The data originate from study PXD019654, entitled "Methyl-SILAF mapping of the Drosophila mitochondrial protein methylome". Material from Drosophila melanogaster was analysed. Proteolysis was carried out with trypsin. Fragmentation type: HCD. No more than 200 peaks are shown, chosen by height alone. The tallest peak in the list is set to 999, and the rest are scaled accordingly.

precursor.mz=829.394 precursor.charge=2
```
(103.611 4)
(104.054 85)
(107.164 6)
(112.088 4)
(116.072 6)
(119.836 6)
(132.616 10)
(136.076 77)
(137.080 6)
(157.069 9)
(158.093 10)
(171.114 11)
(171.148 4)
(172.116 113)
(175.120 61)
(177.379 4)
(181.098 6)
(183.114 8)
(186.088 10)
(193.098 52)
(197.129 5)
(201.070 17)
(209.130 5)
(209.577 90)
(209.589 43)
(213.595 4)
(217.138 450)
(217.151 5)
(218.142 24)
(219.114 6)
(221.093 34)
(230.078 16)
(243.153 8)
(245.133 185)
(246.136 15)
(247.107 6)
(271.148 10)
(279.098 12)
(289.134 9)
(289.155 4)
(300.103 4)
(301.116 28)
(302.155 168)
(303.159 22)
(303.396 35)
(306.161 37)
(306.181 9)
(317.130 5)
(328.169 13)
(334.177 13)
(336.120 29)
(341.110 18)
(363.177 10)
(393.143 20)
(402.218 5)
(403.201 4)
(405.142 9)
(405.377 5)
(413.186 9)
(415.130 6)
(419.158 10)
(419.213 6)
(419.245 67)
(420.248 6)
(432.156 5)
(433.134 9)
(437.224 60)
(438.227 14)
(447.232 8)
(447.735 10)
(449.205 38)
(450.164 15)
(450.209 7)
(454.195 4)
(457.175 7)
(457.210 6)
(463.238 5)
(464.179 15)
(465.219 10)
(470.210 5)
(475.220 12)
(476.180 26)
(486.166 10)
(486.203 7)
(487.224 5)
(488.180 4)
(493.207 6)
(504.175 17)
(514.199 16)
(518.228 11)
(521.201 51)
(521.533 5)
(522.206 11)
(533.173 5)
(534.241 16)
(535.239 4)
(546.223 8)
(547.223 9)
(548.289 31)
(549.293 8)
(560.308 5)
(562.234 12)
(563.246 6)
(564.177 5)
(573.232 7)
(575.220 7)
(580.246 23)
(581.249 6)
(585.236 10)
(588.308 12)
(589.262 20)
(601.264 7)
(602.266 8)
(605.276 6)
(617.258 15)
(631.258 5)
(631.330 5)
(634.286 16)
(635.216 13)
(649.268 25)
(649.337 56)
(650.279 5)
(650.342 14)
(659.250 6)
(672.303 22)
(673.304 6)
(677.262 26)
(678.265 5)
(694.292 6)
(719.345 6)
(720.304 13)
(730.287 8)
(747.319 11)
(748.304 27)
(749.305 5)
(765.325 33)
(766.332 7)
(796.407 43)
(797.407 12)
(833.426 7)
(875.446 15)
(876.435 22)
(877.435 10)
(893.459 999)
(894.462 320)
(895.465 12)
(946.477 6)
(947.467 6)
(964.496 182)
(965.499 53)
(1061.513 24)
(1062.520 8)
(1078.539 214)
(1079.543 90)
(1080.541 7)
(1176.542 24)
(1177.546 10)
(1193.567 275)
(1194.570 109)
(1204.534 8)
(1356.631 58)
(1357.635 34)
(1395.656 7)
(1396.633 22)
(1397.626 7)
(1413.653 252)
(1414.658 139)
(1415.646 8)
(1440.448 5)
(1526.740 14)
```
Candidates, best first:
1. MLGYDNAPFTELMR [99%]
PTMs: none
Molecular formula: C73H112N18O22S2
Cleavages seen: 13 of 13
Observed mass: 1656.773 Da
Ions assigned:
mz,ion
104.054,immonium M
112.088,immonium R-NH3
136.076,immonium Y
137.080,immonium Y 13C
158.093,y1-NH3+
171.114,LG internal
175.120,y1+
186.088,NA internal
193.098,GY-CO internal
217.138,a2+
218.142,a2+ 13C
221.093,GY internal
230.078,DN internal
245.133,b2+
246.136,b2+ 13C
279.098,YD internal
289.134,y2-NH3+
301.116,DNA internal
302.155,b3+
303.159,b3+ 13C
306.161,y2+
334.177,LGY internal
336.120,GYD internal
393.143,YDN internal
402.218,y3-NH3+
419.245,y3+
420.248,y3+ 13C
437.224,a4+
438.227,a4+ 13C
447.232,y7++
449.205,LGYD internal
450.164,GYDN internal
450.209,LGYD internal 13C
464.179,YDNA internal
465.219,b4+
475.220,PFTE internal
548.289,y4+
549.293,y4+ 13C
562.234,b5-H2O+
580.246,b5+
581.249,b5+ 13C
588.308,PFTEL internal
631.330,y5-H2O+
649.337,y5+
650.342,y5+ 13C
677.262,b6-NH3+
678.265,b6-NH3+ 13C
694.292,b6+
719.345,PFTELM internal
747.319,b7-H2O+
748.304,b7-NH3+
749.305,b7-NH3+ 13C
765.325,b7+
766.332,b7+ 13C
796.407,y6+
797.407,y6+ 13C
875.446,y7-H2O+
876.435,y7-NH3+
877.435,y7-NH3+ 13C
893.459,y7+
894.462,y7+ 13C
895.465,y7+ 13C2
947.467,y8-NH3+
964.496,y8+
965.499,y8+ 13C
1061.513,y9-NH3+
1062.520,y9-NH3+ 13C
1078.539,y9+
1079.543,y9+ 13C
1080.541,y9+ 13C2
1176.542,y10-NH3+
1177.546,y10-NH3+ 13C
1193.567,y10+
1194.570,y10+ 13C
1356.631,y11+
1357.635,y11+ 13C
1396.633,y12-NH3+
1397.626,y12-NH3+ 13C
1413.653,y12+
1414.658,y12+ 13C
1526.740,y13+